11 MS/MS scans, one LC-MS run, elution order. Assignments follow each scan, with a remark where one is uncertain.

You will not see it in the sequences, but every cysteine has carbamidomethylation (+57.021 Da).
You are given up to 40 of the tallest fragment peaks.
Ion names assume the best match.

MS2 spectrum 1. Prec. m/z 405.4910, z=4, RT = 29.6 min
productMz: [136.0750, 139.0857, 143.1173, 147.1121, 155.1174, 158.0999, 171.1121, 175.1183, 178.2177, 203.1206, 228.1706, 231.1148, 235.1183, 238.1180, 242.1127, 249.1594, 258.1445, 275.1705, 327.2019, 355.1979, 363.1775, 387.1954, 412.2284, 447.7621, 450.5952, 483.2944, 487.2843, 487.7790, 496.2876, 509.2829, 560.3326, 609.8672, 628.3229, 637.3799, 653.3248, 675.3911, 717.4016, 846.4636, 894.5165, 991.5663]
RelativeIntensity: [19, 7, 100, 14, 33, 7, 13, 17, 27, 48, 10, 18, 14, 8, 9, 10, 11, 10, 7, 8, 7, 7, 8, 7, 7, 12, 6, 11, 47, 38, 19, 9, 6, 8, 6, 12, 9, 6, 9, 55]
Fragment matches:
a2	143.1173
y1	147.1121
b2	171.1121
internal VM-CO	203.1206
internal VK	228.1706
internal VM	231.1148
internal PH	235.1183
internal PGS	242.1127
y2-NH3	258.1445
y2	275.1705
internal PGSI	355.1979
internal PHQ	363.1775
y3	412.2284
y8++	447.7621
y12+++	450.5952
internal PGSIK	483.2944
y9-H2O++	487.2843
y9-NH3++	487.7790
y9++	496.2876
y4	509.2829
y10++	560.3326
y11++	609.8672
y5	637.3799
y12++	675.3911
y8	894.5165
y9	991.5663
Assignment: GLVMVKPGSIKPHQK (99%)
Intensity explained: 75% | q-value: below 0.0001 | Precursor neutral mass: 1617.935 Da | Order not fixed by the main ion series: G1-L2, G8-I10

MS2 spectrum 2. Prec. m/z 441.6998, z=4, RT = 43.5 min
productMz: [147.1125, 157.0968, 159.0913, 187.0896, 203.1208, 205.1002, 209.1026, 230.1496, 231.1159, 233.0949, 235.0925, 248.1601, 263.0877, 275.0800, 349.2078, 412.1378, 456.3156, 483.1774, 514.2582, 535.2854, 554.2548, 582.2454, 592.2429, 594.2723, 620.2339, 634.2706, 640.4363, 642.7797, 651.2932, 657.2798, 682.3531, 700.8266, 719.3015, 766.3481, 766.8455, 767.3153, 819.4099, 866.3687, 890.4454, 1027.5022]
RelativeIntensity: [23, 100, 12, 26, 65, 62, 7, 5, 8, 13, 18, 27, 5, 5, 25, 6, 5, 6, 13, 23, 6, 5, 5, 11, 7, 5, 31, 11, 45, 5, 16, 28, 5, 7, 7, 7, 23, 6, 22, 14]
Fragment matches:
y1	147.1125
immonium W	159.0913
internal MV-CO	203.1208
a2	205.1002
internal HA	209.1026
y2-H2O	230.1496
internal MV	231.1159
b2	233.0949
internal MM-CO	235.0925
y2	248.1601
internal MM	263.0877
internal NC	275.0800
y3	349.2078
internal NCH	412.1378
internal NCHA	483.1774
y8++	514.2582
y4	535.2854
y9++	594.2723
y10-NH3++	642.7797
y10++	651.2932
y5	682.3531
y11++	700.8266
y12++	766.3481
y12++ iso1	766.8455
y6	819.4099
y7	890.4454
y8	1027.5022
Assignment: TMMVNCHAHFWTTK (99%)
Intensity explained: 70% | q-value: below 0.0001 | Precursor neutral mass: 1762.770 Da | Order not fixed by the main ion series: T1-M2

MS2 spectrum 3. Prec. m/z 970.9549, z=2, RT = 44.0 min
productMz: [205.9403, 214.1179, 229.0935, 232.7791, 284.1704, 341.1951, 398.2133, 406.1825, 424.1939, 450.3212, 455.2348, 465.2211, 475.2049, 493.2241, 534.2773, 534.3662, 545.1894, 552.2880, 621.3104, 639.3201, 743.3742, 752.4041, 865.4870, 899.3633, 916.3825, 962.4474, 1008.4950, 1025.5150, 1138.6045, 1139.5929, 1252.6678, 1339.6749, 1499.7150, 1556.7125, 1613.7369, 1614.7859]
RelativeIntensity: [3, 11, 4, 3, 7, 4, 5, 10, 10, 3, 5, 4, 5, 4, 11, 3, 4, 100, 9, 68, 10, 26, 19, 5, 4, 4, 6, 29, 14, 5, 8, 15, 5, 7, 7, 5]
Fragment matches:
b2	214.1179
internal NN	229.0935
y2	284.1704
y3	341.1951
y4	398.2133
internal PGGGH	406.1825
b5-H2O	424.1939
y5	455.2348
y6	552.2880
y7-H2O	621.3104
y7	639.3201
y8	752.4041
y9	865.4870
b9-NH3	899.3633
b9	916.3825
precursor-NH3++	962.4474
y10-NH3	1008.4950
y10	1025.5150
y11	1138.6045
y13	1339.6749
y14	1499.7150
y15	1556.7125
y16	1613.7369
Assignment: VNNGGCSNLCLLSPGGGHK (99%)
Intensity explained: 85% | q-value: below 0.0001 | Precursor neutral mass: 1939.895 Da | Order not fixed by the main ion series: V1-N2, S7-N8, H18-K19

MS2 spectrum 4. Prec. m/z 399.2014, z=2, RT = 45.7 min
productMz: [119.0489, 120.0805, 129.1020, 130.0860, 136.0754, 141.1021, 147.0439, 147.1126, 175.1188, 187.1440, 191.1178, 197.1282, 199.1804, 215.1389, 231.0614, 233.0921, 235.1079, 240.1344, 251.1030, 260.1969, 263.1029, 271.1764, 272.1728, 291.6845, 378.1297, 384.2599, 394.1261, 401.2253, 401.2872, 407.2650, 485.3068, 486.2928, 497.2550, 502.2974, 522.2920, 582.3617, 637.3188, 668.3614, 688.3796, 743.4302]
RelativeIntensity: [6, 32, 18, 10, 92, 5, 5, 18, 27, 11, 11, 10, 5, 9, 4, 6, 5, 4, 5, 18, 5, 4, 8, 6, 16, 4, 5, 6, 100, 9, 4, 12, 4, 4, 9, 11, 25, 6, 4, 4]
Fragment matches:
immonium F	120.0805
y1	175.1188
Assignment: MGIFSSR (60%); or anything else (40%)
Precursor neutral mass: 796.388 Da

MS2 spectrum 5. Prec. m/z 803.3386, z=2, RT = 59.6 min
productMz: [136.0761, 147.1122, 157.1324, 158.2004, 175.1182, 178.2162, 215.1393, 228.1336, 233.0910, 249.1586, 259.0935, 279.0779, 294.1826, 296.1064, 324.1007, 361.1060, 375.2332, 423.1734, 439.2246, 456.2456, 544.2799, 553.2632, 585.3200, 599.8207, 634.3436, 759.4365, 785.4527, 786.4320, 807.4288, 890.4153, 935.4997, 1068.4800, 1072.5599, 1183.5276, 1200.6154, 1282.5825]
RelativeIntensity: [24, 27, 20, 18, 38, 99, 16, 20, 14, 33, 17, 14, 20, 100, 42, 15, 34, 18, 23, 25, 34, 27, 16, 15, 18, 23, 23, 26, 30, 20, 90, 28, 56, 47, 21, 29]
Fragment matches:
immonium Y	136.0761
y1	147.1122
y2	294.1826
a2	296.1064
b2	324.1007
b3	423.1734
y5	553.2632
y10	1068.4800
y11	1183.5276
y12	1282.5825
Assignment: CYVDGSEEIGSDFK (90%)
Intensity explained: 32% | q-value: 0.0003 | Precursor neutral mass: 1604.663 Da | Order not fixed by the main ion series: C1-Y2, G5-I9, G10-D12

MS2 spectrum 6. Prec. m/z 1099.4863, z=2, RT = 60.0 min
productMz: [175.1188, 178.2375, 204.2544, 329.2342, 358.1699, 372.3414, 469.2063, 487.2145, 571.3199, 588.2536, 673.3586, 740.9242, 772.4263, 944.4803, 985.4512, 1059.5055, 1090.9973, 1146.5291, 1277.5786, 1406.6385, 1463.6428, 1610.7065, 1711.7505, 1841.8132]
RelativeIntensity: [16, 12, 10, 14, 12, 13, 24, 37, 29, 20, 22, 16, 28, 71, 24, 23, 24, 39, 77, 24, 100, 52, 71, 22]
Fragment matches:
y1	175.1188
b3	358.1699
b4-H2O	469.2063
b4	487.2145
b5	588.2536
y5	673.3586
y6	772.4263
y8	944.4803
y9	1059.5055
y10	1146.5291
y11	1277.5786
y12	1406.6385
y13	1463.6428
y14	1610.7065
y15	1711.7505
Assignment: DNKETFGEMSDGDVQEQLR (99%)
Intensity explained: 79% | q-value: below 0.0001 | Precursor neutral mass: 2196.958 Da | Order not fixed by the main ion series: D1-K3, G12-D13, Q15-L18

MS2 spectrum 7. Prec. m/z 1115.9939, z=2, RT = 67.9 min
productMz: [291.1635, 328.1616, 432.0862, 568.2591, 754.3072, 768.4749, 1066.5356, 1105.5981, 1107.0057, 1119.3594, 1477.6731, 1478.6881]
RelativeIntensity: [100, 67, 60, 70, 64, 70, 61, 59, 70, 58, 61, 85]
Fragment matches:
y3	291.1635
b3	328.1616
precursor-H2O++	1107.0057
y13	1477.6731
y13 iso1	1478.6881
Assignment: AQQMHTGPVLDVCWSDDGSK (60%); or anything else (40%)
Precursor neutral mass: 2229.973 Da

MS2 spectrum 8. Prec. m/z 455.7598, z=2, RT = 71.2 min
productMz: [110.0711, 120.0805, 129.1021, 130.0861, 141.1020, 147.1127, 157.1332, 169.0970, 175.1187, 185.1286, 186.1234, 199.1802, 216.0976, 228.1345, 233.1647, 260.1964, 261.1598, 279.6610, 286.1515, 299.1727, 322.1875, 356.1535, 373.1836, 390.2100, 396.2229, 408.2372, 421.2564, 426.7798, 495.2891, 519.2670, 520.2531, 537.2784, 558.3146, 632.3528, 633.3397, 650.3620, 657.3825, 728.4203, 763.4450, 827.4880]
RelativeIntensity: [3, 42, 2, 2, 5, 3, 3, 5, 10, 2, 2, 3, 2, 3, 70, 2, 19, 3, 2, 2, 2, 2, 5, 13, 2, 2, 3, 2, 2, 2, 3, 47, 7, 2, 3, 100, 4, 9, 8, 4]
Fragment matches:
immonium F	120.0805
y1	175.1187
internal SQ	216.0976
a2	233.1647
b2	261.1598
y2-NH3	286.1515
y3-NH3	373.1836
y3	390.2100
y4-H2O	519.2670
y4-NH3	520.2531
y4	537.2784
y5-H2O	632.3528
y5-NH3	633.3397
y5	650.3620
y6	763.4450
Assignment: FIIFSQR (99%)
Intensity explained: 81% | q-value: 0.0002 | Precursor neutral mass: 909.505 Da | Order not fixed by the main ion series: S5-Q6
Apparently also in the isolation window: GSPAINVAVHVFR/3 at m/z 456.26, with y2 322.1875, y3 421.2564, y4 558.3146, y5 657.3825, y6 728.4203, y7 827.4880

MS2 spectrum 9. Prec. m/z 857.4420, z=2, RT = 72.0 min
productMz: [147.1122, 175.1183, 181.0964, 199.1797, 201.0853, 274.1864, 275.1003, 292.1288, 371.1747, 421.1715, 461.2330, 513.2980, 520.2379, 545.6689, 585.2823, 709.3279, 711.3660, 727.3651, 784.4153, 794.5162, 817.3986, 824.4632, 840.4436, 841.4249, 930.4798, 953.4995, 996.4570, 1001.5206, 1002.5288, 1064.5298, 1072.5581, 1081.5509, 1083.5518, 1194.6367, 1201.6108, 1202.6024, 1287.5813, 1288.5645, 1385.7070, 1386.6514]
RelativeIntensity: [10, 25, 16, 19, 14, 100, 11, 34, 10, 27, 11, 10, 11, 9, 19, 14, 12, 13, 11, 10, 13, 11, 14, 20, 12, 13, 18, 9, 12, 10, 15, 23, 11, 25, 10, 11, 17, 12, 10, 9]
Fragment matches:
y1	147.1122
b2-NH3	275.1003
b2	292.1288
b3	421.1715
b4	520.2379
y6	711.3660
y7	824.4632
y8	953.4995
y9-NH3	1064.5298
y9	1081.5509
y10	1194.6367
b10	1202.6024
Assignment: YQEVIQELAQVEHK (99%)
Intensity explained: 30% | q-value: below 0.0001 | Precursor neutral mass: 1712.869 Da | Order not fixed by the main ion series: Y1-Q2, A9-Q10, V11-H13

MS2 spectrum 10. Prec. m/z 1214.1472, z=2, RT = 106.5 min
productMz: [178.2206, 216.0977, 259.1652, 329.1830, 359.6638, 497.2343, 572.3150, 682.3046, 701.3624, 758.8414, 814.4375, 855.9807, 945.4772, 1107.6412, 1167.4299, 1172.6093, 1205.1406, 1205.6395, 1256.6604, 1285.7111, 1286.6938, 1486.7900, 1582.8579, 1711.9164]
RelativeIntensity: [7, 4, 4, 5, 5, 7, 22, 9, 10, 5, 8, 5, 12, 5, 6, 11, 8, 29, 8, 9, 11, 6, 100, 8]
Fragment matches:
b2	216.0977
b3	329.1830
b5-H2O	497.2343
y5	572.3150
y6	701.3624
y7	814.4375
y15++	855.9807
y8	945.4772
y10	1172.6093
precursor-H2O++	1205.1406
precursor-NH3++	1205.6395
y11	1285.7111
y14	1582.8579
Assignment: QSLADTTKPSLINIMIEPQATR (90%)
Intensity explained: 76% | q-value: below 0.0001 | Precursor neutral mass: 2426.280 Da | Order not fixed by the main ion series: Q1-S2, A4-T7, P9-L11, N13-I14, P18-R22

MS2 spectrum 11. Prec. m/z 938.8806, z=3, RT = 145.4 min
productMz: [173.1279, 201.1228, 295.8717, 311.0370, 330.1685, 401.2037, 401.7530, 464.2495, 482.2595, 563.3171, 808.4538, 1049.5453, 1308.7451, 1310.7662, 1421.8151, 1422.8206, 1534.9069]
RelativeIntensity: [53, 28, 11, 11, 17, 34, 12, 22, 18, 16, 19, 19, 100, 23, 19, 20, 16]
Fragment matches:
a2	173.1279
b2	201.1228
b3	330.1685
b4	401.2037
b5-H2O	482.2595
y11	1308.7451
y12	1421.8151
y12 iso1	1422.8206
y13	1534.9069
Assignment: TVEAVQLNQALLLLPWTMHALVILK (90%)
Intensity explained: 70% | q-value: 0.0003 | Precursor neutral mass: 2813.620 Da | Order not fixed by the main ion series: T1-V2, V5-L12, P15-K25

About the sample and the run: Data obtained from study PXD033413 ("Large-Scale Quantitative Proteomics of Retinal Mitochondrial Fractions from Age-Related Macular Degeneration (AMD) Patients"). Organism of origin: Homo sapiens. Recorded for this sample: material: retinal pigment epithelium, organelle-enriched fraction; clinical group: no AMD (Minnesota Grading System stage 1). Proteins were digested with trypsin. These spectra were measured on Orbitrap Fusion Lumos.